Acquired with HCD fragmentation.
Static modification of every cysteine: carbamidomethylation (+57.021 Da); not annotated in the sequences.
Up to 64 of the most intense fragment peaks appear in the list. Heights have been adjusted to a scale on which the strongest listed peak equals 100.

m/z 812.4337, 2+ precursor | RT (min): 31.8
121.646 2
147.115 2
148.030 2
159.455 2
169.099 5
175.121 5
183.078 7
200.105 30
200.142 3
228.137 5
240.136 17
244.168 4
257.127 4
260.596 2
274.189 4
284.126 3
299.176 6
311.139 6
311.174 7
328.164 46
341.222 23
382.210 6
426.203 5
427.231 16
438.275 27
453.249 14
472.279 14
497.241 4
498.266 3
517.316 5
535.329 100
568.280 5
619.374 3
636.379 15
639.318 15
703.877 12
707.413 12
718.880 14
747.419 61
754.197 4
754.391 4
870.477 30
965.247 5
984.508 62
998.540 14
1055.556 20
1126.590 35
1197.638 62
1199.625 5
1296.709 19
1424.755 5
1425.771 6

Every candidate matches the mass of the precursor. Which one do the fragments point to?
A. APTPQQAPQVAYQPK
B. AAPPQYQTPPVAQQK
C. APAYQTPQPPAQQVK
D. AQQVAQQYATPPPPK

Candidate D. Count of matched b and y ions: 3 for A, 2 for B, 3 for C and 18 for D.

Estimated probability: 99%
Explained peaks: 535.329 is y5+; 1197.638 is y11+; 328.164 is b3+; 1126.590 is y10+; 870.477 is y8+; 200.105 is b2+; 438.275 is y4+; 341.222 is y3+; 1296.709 is y12+; 427.231 is b4+; 636.379 is y6+; 998.540 is y9+; 703.877 is y13-H2O++; 707.413 is y7+; 183.078 is b2-NH3+; 311.139 is b3-NH3+; 299.176 is int. QVA; 1425.771 is y13+ isotope; 1424.755 is y13+; 228.137 is int. QV; 754.391 is b7+; 244.168 is y2+; 257.127 is int. QQ; 498.266 is b5+; 200.142 is int. QV-CO; 147.115 is y1+